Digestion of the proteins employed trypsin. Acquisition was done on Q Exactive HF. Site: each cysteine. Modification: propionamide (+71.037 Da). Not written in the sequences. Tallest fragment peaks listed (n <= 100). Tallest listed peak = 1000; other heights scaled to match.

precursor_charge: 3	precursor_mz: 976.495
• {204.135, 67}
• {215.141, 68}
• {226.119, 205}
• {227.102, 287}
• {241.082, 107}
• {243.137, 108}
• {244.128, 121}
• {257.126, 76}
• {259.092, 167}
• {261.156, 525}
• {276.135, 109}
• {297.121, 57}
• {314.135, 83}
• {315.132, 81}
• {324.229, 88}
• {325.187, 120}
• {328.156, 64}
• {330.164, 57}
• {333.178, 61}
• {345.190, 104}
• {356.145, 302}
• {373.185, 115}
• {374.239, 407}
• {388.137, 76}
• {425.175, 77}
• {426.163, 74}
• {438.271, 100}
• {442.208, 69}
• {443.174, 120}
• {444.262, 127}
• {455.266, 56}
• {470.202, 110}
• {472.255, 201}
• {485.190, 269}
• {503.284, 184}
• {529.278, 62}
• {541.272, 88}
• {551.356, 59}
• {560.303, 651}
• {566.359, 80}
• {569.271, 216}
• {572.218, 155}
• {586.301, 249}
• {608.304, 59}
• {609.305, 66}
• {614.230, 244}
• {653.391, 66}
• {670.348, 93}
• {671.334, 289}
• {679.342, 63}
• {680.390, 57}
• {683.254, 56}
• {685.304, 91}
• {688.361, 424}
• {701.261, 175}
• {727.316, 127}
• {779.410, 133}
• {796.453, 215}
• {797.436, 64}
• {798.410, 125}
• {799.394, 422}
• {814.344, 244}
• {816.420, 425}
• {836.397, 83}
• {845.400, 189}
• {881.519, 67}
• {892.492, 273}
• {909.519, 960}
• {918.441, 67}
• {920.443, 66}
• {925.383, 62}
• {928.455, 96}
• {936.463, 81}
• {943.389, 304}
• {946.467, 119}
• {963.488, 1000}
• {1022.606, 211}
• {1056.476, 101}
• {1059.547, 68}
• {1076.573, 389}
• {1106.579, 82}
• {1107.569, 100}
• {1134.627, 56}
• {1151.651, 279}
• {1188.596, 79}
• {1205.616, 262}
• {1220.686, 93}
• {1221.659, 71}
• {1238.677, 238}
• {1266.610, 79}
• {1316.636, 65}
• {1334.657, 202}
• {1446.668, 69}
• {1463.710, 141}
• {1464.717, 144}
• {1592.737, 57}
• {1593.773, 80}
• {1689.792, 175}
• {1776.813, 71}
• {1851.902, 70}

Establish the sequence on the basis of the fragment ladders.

Taking the precursor at m/z 976.495 with its charge of 3+, we get a neutral mass of 2926.463 Da.

The y series goes from the C-terminus, and its starting value is water plus a proton (19.018):
y2 261.156: +242.138 = a gap that could be E + L/I, or K + N
y3 374.239: +113.083 = L/I
y4 503.284: +129.045 = E
y5 560.303: +57.019 = G
y6 688.361: +128.058 = Q
y7 816.420: +128.059 = Q
y8 963.488: +147.068 = F
y9 1076.573: +113.085 = L/I
y10 1205.616: +129.043 = E
y11 1334.657: +129.041 = E
y12 1463.710: +129.053 = E
y13 1592.737: +129.027 = E
y14 1689.792: +97.055 = P
y15 1776.813: +87.021 = S
Remaining mass between the last y ion and MH+: 1150.66 = a gap (residues unknown)

The b-ion series, read from the N-terminus, with a start of 1.007 (one proton):
b? 226.119: +225.112 = a gap that could be P + Q
b? 373.185: +147.066 = F
b? 472.255: +99.070 = V
b? 586.301: +114.046 = N
b? 909.519: +323.218 = a gap (residues unknown)
b? 1022.606: +113.087 = L/I
b? 1151.651: +129.045 = E
b? 1238.677: +87.026 = S
b? 1851.902: +613.225 = a gap (residues unknown)

What the steps support is <225.112>FVN<323.218>LESPEEEELFQQGEL<242.138>; they leave the rest open. Each L may be isoleucine.

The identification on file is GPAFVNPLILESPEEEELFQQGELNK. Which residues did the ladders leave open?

Gap 225.112 -> GPA (225.111)
Gap 323.218 -> PLI (323.221)
Gap 242.138 -> NK (242.138)
Its calculated mass is 2926.460 Da, and the precursor gives 2926.463.

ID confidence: 99%
Peaks accounted for: b(3) (226.119) | internal PE (227.102) | internal EE-18 (241.082) | y(4)-18(2+) (243.137) | y(2)-17 (244.128) | internal QQ (257.126) | internal EE (259.092) | y(2) (261.156) | internal FQ (276.135) | internal QGE-18 (297.121) | internal ESP (314.135) | internal QGE (315.132) | internal PLI (324.229) | internal NPL (325.187) | internal LES (330.164) | a(4) (345.190) | internal PEE (356.145) | b(4) (373.185) | y(3) (374.239) | internal EEE (388.137) | internal NPLI (438.271) | internal ESPE (443.174) | a(5) (444.262) | b(5) (472.255) | internal PEEE (485.190) | y(4) (503.284) | internal PAFVN (529.278) | y(5) (560.303) | b(6)-17 (569.271) | b(6) (586.301) | internal PEEEE (614.230) | internal PLILES (653.391) | y(6)-18 (670.348) | y(6)-17 (671.334) | y(6) (688.361) | internal PEEEEL (727.316) | b(8)-17 (779.410) | y(7)-18 (798.410) | y(7)-17 (799.394) | y(7) (816.420) | y(14)-18(2+) (836.397) | y(14)(2+) (845.400) | a(9) (881.519) | b(9)-17 (892.492) | b(9) (909.519) | y(8)-17 (946.467) | y(8) (963.488) | b(10) (1022.606) | y(9)-17 (1059.547) | y(9) (1076.573) | b(11)-17 (1134.627) | b(11) (1151.651) | y(10)-17 (1188.596) | y(10) (1205.616) | b(12)-17 (1221.659) | b(12) (1238.677) | y(11)-18 (1316.636) | y(11) (1334.657) | y(12)-17 (1446.668) | y(12) (1463.710) | y(12) iso1 (1464.717) | y(13) (1592.737) | y(14) (1689.792) | y(15) (1776.813) | b(17) (1851.902)